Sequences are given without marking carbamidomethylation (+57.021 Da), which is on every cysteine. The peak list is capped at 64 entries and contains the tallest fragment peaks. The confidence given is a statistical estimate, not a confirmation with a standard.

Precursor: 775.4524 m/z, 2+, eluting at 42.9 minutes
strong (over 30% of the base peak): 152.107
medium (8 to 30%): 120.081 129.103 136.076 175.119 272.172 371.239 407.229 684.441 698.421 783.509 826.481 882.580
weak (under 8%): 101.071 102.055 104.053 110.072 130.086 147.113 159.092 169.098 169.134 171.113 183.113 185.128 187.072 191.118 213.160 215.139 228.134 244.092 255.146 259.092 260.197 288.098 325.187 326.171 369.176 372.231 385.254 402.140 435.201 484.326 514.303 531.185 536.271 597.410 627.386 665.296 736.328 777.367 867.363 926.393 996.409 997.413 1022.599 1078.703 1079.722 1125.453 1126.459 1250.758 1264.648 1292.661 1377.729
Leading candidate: LGEGDK(+68.03)VVSLIVPR [secure]
PTMs: crotonylation on K6
Formula: C70H120N18O21
Mass error: +1.7 ppm
Backbone bonds with an ion: 11 of 13
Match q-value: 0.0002
Protein: DNA gyrase subunit A (gyrA, P0AES4)
Organism: Escherichia coli
Neutral mass: 1548.890 Da
Order not shown by the fragments: L1-G2, G4-D5
Annotated peaks:
ion	m/z
immonium E	102.055
b2	171.113
y1	175.119
internal GEG	244.092
y2-NH3	255.146
y2	272.172
internal GDK(+68.03)	369.176
y3	371.239
y4	484.326
y5	597.410
y6	684.441
y7	783.509
y8	882.580
y9	1078.703
y11	1250.758

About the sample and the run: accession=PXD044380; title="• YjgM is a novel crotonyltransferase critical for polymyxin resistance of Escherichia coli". Taxonomy: Escherichia coli. Conditions of this sample: material: whole-cell protein; genotype: wild type; extract: crotonyl-lysine peptide enrichment. Digestion of the proteins employed trypsin. Fragmentation by HCD; spectra measured on Q Exactive.